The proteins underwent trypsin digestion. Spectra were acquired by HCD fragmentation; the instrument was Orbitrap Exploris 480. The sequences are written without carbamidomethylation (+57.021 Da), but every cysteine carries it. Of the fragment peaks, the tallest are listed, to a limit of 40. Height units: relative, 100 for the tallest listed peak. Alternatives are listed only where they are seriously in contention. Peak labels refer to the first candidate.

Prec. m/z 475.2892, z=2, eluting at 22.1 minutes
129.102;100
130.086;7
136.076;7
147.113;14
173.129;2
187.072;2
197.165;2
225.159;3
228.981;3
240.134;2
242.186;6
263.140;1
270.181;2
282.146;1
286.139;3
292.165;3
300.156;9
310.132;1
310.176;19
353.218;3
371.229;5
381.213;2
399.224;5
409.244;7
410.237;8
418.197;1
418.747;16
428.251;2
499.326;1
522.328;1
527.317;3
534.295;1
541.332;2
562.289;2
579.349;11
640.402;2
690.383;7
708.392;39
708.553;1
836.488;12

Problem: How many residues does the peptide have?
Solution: It contains 8 residues.

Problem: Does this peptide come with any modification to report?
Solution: No.

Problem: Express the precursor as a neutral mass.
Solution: Mass (neutral) 948.564 Da, computed as (m/z − 1.00728) × 2.

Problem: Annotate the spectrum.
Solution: 129.102 is y1-H2O, 130.086 is y1-NH3, 136.076 is Y immonium, 147.113 is y1, 187.072 is int. EG, 225.159 is b2-NH3, 242.186 is b2, 263.140 is int. VY, 270.181 is int. GIV, 282.146 is int. EGI-H2O, 292.165 is y2-H2O, 300.156 is int. EGI, 310.176 is y2, 353.218 is b3-H2O, 371.229 is b3, 399.224 is int. EGIV, 409.244 is y3, 410.237 is b4-H2O, 418.747 is y7(2+), 428.251 is b4, 522.328 is y4, 541.332 is b5, 579.349 is y5, 640.402 is b6, 690.383 is y6-H2O, 708.392 is y6, 836.488 is y7

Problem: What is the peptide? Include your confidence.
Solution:
1. LKEGIVYK, 99%

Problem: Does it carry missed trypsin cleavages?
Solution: Count: 1. Location: after K2.

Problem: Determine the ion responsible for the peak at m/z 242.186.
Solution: That's b2 at m/z 242.186, in other words the first 2 residues (LK), charge 1+.